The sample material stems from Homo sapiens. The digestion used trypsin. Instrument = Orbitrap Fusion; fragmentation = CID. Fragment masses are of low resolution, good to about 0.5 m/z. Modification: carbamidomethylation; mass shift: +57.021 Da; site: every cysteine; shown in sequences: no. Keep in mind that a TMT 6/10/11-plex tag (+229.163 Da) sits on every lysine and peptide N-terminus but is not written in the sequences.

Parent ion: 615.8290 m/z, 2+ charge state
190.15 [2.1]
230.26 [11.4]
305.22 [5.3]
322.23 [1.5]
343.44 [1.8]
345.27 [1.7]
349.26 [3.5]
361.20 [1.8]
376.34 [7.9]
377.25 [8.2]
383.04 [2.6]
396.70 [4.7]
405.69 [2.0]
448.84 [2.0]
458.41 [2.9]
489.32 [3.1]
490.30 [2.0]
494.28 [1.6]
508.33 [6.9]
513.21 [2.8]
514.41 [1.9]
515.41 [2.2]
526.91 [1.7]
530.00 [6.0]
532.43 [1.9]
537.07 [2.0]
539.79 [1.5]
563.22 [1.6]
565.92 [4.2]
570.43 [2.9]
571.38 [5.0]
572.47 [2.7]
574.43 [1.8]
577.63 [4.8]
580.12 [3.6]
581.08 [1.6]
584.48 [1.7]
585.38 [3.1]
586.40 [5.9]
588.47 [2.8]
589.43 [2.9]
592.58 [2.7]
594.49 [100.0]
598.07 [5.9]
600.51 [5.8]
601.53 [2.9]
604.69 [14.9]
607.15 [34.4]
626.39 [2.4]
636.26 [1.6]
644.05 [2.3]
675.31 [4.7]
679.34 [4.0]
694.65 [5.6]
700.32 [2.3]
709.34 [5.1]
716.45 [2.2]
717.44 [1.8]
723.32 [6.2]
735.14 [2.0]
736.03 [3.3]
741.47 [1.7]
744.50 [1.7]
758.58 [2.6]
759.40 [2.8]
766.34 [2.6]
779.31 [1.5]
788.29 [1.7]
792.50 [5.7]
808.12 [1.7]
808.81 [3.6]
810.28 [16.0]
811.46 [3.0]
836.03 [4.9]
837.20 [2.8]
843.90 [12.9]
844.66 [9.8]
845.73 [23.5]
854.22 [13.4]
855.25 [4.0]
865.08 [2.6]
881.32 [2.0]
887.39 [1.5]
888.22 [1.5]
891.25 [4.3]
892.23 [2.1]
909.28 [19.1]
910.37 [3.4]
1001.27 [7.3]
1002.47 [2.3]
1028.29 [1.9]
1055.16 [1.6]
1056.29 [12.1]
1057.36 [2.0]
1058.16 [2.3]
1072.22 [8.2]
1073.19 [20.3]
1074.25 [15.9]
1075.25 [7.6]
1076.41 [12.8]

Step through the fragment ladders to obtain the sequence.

For the precursor at m/z 615.8290 in charge state 2+, the neutral mass is 1229.643 Da.

b ions in order from the N-terminus, measured from a proton (1.007):
b1 377.25: +376.24 = F with the terminal +229.16
b2 508.33: +131.08 = M
b4 709.34: +201.01 = a gap, perhaps N + S
b5 810.28: +100.94 = T
b6 909.28: +99.00 = V
b7 1056.29: +147.01 = F
Subtracting water and the last b ion from MH+: 156.35 = R

These singly charged ions give only part of the sequence: FM{201.01}TVFR.

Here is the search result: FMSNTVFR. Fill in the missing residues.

The gap of 201.01 is SN, calculated 201.075.
Total: 1229.643 Da calculated, 1229.643 Da from the precursor.

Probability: 0.99
Fragment matches: 349.26 = a1 | 377.25 = b1 | 508.33 = b2 | 607.15 = prec-H2O^2+ | 709.34 = b4 | 723.32 = y6 | 810.28 = b5 | 811.46 = b5 13C | 854.22 = y7 | 855.25 = y7 13C | 909.28 = b6 | 910.37 = b6 13C | 1056.29 = b7 | 1057.36 = b7 13C